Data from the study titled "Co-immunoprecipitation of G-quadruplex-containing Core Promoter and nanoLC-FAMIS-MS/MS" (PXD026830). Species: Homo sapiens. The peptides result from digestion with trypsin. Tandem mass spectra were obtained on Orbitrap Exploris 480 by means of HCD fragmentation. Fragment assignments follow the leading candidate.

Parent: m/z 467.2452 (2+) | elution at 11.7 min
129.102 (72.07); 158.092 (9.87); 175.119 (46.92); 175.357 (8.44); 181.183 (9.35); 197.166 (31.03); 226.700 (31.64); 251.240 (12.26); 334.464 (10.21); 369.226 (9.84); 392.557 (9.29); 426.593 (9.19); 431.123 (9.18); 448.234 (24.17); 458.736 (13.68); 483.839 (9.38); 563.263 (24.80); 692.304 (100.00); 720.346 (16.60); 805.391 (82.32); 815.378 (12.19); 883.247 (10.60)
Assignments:
175.119,y1+
448.234,y3+
563.263,y4+
692.304,y5+
805.391,y6+
158.092,y1-NH3+
458.736,prec-NH3++
Proposed peptide: KIEDC(+57.02)IR
Assignment confidence: 0.99
Formula: C38H68N12O13S
Calculated monoisotopic mass: 932.4750 Da
Error: +1.0 ppm
Share of listed intensity explained: 54%
Protein match: Poly [ADP-ribose] polymerase 2 (PARP2, Q9UGN5)
Residues the ladder does not order: C5-I6